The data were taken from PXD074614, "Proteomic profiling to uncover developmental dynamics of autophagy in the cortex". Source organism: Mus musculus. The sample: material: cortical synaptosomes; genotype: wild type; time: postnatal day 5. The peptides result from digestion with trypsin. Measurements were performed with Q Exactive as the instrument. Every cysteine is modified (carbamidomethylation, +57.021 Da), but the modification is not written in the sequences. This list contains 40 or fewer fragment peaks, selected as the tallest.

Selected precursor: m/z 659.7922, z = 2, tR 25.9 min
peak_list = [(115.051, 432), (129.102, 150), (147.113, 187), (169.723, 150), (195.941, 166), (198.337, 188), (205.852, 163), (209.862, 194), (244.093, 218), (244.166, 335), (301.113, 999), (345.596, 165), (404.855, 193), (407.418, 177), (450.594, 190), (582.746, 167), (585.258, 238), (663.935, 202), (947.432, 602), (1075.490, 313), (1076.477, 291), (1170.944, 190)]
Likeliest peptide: (+43.01)-AEGAGTEEEGTPK
Posterior probability: 0.85
Close rivals: another sequence or form (0.15)
Mass error: +1.1 ppm
Share of listed intensity explained: 55%
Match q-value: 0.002
Protein match: Brain acid soluble protein 1 (Basp1, Q91XV3)
Protein's organism: Mus musculus
Explained peaks: 115.051 b1, 129.102 y1-18, 147.113 y1, 244.093 b2, 244.166 y2, 301.113 b3, 947.432 y9, 1075.490 y11